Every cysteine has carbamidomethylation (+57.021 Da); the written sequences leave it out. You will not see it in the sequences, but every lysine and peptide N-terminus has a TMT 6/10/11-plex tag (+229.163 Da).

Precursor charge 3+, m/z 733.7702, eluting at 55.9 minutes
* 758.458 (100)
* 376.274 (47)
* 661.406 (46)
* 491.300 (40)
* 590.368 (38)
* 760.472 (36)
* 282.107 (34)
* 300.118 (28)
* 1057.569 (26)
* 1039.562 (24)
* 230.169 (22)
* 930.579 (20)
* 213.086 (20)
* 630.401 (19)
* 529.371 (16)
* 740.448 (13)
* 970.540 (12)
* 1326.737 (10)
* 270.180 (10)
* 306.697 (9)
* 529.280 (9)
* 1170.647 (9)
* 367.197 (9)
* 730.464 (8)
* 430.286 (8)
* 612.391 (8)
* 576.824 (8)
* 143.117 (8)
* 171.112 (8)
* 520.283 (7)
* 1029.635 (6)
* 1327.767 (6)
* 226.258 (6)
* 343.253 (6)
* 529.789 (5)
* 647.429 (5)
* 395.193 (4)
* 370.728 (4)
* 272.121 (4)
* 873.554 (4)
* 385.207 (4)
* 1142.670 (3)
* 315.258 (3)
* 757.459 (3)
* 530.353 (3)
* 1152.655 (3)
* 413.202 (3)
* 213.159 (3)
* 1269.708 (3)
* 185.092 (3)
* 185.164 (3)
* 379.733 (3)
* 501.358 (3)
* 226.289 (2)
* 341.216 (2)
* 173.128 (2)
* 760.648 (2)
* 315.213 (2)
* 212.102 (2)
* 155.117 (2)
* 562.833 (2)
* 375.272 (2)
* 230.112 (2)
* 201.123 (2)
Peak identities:
143.117: internal-GI-CO
171.112: internal-GI
173.128: internal-VT-CO
185.092: internal-PD-CO
185.164: internal-IV-CO
201.123: internal-VT
212.102: internal-TQ-H2O
213.086: internal-PD
213.159: internal-IV
230.112: internal-TQ
230.169: intact tag
270.180: internal-IVG
282.107: internal-PDS-H2O
300.118: internal-PDS
315.258: a1
341.216: internal-GIVA
343.253: b1
376.274: y1
385.207: internal-VAVD
413.202: internal-PDSI
430.286: b2
491.300: y2
501.358: a3
590.368: y3
612.391: b4-H2O
630.401: b4
661.406: y4
730.464: a5
740.448: b5-H2O
758.458: b5
760.472: y5
873.554: y6
930.579: y7
970.540: b7
1039.562: b8-H2O
1057.569: b8
1170.647: b9
1269.708: b10
1326.737: b11
1327.767: y11-NH3
Proposed sequence: ISVTQPDSIVGIVAVDK
ID confidence: 99%
Also possible: -
Mods: only the fixed ones
Formula: C93[13C]8H173N21[15N]2O30
Calculated mass: 2198.2928 Da
Mass error: -1.8 ppm
Matched intensity: 84%
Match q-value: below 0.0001
Taxon: Homo sapiens
Neutral mass: 2198.289 Da

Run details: In terms of species, the sample is from Homo sapiens. The digestion used trypsin. Spectra were acquired by HCD fragmentation; the instrument was Orbitrap Fusion.